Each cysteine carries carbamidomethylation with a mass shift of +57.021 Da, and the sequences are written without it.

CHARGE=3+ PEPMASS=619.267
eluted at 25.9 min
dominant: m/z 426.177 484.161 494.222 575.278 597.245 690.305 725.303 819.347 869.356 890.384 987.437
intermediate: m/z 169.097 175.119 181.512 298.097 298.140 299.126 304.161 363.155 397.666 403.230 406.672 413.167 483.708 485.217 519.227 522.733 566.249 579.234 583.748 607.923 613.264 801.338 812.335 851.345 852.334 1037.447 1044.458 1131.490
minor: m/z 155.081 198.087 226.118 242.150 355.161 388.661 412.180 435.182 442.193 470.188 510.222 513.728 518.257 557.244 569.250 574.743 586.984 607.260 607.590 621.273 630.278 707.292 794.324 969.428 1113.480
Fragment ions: 155.081: internal-GP, 169.097: internal-PA, 175.119: y1, 226.118: internal-GPA, 242.150: internal-LQ, 298.097: b2, 298.140: internal-PAE, 299.126: b5^2+, 304.161: y2, 355.161: internal-GPAE, 363.155: b6^2+, 397.666: b7-H2O^2+, 403.230: y3, 406.672: b7^2+, 413.167: internal-PAED, 426.177: b8-H2O^2+, 435.182: b8^2+, 470.188: internal-PAEDG, 483.708: b9^2+, 484.161: b4, 485.217: y9-H2O^2+, 494.222: y9^2+, 510.222: b10-H2O^2+, 513.728: y10-H2O^2+, 518.257: y4, 519.227: b10^2+, 522.733: y10^2+, 557.244: y11-H2O^2+, 566.249: y11^2+, 569.250: a5, 574.743: b11-H2O^2+, 575.278: y5, 579.234: b5-H2O, 583.748: b11^2+, 597.245: b5, 613.264: prec-H2O^3+, 621.273: y12-H2O^2+, 630.278: y12^2+, 690.305: y6, 707.292: b6-H2O, 725.303: b6, 794.324: b7-H2O, 801.338: y7-H2O, 812.335: b7, 819.347: y7, 851.345: b8-H2O, 852.334: b8-NH3, 869.356: b8, 890.384: y8, 969.428: y9-H2O, 987.437: y9, 1037.447: b10, 1044.458: y10, 1113.480: y11-H2O, 1131.490: y11
Best hit: HCGELQSGPAEDGDVER
How sure: near certain, 99%
Modifications: only the fixed ones | Formula: C73H114N24O31S | Matched intensity: 96% | Bonds covered: 14 of 16 | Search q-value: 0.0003 | Protein match: Uncharacterized protein (CHLRE_04g217914v5, A0A2K3DTF4) | Protein positions: 1049-1065 | Organism: Chlamydomonas reinhardtii | Observed mass: 1854.779 Da

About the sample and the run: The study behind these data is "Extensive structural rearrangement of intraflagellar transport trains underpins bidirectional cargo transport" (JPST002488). The sample was prepared from Chlamydomonas reinhardtii. Recorded for this sample: strain: CC-4422 (dhc1b-3, mt+); genotype: dhc1b-3 temperature-sensitive dynein-2 heavy chain mutant; material: cilia; treatment: 34 °C for 10 hours, in situ DSSO cross-linking; medium: Tris-acetate-phosphate (TAP); extract: DSSO cross-linked peptides, size exclusion chromatography fraction; fraction: SEC B12. Digestion enzyme: trypsin. Tandem mass spectra were obtained on Orbitrap Eclipse.